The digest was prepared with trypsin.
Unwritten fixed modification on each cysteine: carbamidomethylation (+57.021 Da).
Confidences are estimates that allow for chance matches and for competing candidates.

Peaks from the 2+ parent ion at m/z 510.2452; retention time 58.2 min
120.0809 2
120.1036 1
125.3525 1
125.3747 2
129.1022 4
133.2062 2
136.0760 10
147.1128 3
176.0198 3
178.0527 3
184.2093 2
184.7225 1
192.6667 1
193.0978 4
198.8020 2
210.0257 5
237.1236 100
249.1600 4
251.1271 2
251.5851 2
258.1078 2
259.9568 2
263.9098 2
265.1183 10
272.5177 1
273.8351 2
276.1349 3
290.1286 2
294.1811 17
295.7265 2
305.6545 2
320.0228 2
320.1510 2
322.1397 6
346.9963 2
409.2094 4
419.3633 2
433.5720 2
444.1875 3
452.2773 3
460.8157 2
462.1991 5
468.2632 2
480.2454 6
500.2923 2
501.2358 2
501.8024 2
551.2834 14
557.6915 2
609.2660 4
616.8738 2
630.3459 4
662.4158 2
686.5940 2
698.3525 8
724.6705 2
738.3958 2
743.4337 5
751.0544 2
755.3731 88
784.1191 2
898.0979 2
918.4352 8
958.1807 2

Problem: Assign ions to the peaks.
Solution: 147.1128 is y(1) +K; 294.1811 is y(2) +F; 409.2094 is y(3) +D; 480.2454 is y(4) +A; 551.2834 is y(5) +A; 698.3525 is y(6) +F; 755.3731 is y(7) +G; 918.4352 is y(8) +Y; 265.1183 is b(2) +TY; 322.1397 is b(3) +G; 129.1022 is y(1)-H2O; 237.1236 is a(2); 501.2358 is precursor-H2O 2+; 258.1078 is int AAD; 276.1349 is int GFA; 120.0809 is immonium F; 136.0760 is immonium Y

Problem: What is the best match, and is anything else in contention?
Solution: {"TYGFAADFK": "very high, 99%"}

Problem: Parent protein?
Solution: Transcriptional regulator, Fur family (cbdbA24, A0A916KL78), residues 119 to 127.

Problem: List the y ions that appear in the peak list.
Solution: y1, y2, y3, y4, y5, y6, y7 and y8.

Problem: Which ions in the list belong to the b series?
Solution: b2 and b3.